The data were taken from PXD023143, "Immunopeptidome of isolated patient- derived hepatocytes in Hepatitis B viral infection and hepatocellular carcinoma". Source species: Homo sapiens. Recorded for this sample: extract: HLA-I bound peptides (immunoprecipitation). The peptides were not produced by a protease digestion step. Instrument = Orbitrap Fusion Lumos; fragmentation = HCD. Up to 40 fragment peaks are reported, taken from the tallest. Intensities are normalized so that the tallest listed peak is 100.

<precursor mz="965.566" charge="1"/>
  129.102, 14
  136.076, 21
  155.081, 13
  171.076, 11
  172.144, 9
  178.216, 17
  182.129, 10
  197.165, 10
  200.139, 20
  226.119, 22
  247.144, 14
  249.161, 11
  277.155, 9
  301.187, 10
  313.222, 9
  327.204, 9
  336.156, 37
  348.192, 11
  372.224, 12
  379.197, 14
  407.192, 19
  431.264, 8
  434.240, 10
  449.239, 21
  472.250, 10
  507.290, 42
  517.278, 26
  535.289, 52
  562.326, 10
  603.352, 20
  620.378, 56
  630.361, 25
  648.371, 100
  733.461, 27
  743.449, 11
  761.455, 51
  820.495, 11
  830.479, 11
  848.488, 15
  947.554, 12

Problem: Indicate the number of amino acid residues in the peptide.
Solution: Peptide length = 9 residues.

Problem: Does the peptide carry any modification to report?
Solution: No modifications to list.

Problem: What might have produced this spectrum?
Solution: KATAYILSV (0.99)

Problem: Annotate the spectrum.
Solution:
| m/z | ion |
|---|---|
| 136.076 | Imm-Y |
| 172.144 | a2 |
| 200.139 | b2 |
| 249.161 | int. YI-CO |
| 277.155 | int. YI |
| 301.187 | b3 |
| 336.156 | int. TAY |
| 348.192 | int. AYI |
| 372.224 | b4 |
| 407.192 | int. ATAY |
| 449.239 | int. TAYI |
| 507.290 | a5 |
| 517.278 | b5-H2O |
| 535.289 | b5 |
| 620.378 | a6 |
| 630.361 | b6-H2O |
| 648.371 | b6 |
| 733.461 | a7 |
| 743.449 | b7-H2O |
| 761.455 | b7 |
| 820.495 | a8 |
| 830.479 | b8-H2O |
| 848.488 | b8 |
| 947.554 | prec-H2O |

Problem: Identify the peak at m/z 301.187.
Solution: The ion observed at m/z 301.187 is b3. It represents the first 3 residues (KAT), charge 1+.